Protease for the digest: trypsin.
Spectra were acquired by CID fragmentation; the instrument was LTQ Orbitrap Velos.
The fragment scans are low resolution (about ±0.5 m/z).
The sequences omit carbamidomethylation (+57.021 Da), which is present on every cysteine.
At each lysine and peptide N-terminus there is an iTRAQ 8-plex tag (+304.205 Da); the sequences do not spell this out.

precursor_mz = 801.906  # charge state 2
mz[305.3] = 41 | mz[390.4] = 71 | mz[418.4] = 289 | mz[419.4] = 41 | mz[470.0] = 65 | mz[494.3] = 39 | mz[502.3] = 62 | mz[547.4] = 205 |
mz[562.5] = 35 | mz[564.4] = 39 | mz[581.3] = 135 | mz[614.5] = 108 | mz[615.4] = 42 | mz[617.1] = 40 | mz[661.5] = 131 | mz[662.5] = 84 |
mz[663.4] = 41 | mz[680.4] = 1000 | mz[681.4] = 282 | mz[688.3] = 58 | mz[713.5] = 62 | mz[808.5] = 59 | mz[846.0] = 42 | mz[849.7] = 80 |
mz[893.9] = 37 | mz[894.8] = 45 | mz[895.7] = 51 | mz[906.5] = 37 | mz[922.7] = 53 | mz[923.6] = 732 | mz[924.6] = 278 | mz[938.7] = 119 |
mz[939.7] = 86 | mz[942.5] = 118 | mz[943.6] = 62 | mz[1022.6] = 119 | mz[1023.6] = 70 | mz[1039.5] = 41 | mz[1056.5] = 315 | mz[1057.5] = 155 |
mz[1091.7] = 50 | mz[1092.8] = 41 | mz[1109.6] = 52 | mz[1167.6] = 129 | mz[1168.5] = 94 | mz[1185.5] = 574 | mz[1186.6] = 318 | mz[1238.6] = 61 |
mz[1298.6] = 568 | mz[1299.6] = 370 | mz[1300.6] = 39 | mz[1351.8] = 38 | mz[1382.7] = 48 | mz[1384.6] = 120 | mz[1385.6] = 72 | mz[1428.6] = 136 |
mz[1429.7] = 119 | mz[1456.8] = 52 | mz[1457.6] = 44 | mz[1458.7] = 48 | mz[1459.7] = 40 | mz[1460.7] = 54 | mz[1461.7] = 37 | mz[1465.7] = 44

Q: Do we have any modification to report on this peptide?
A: The answer is no.

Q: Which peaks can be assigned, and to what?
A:
680.4	y6
923.6	b5
1185.5	y10
1186.6	y10 M+1
1056.5	y9
418.4	b1
681.4	y6 M+1
924.6	b5 M+1
547.4	b2
1057.5	y9 M+1
1428.6	b10
581.3	y5
661.5	b3
1167.6	y10-H2O
1429.7	b10 M+1
1022.6	b6
942.5	y8
390.4	a1
1023.6	b6 M+1
943.6	y8 M+1
808.5	b4
1109.6	b7
1091.7	b7-H2O
1092.8	b7-H2O M+1
1039.5	y9-NH3
419.4	b1 M+1
494.3	y4
564.4	y5-NH3
906.5	b5-NH3

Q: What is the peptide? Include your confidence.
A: IENFDVSFGDR (confidence 99%)